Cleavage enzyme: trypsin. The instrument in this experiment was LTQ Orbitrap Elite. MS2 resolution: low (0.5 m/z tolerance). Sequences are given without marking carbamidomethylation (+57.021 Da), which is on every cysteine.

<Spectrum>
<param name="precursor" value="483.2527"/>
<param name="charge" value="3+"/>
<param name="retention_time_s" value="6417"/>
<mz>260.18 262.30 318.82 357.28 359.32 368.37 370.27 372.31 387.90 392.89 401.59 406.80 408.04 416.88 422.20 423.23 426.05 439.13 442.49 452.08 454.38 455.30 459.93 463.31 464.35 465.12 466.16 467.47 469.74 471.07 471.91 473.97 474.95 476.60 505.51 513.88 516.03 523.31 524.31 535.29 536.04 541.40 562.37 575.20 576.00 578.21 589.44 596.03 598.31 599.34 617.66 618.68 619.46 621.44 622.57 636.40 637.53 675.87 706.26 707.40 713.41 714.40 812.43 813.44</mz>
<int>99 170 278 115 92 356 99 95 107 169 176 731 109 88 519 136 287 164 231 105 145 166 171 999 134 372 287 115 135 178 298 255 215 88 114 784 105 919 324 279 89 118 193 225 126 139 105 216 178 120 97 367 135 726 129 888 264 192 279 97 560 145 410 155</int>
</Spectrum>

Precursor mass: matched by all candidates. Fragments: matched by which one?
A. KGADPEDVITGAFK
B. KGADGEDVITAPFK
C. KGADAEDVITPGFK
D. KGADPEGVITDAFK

A
Matched b and y fragment ions: 18 for A, 4 for B, 4 for C and 6 for D.

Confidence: 99%
Peak annotations: y(4) 422.20 | y(5) 523.31 | y(6) 636.40 | y(7)^2 368.37 | y(8)^2 426.05 | b(4) 372.31 | b(6) 598.31 | b(7) 713.41 | b(7)^2 357.28 | b(8) 812.43 | b(8)^2 406.80 | b(9)^2 463.31 | b(10)^2 513.88 | y(4) iso1 423.23 | y(5) iso1 524.31 | y(6) iso1 637.53 | b(7) iso1 714.40 | b(8) iso1 813.44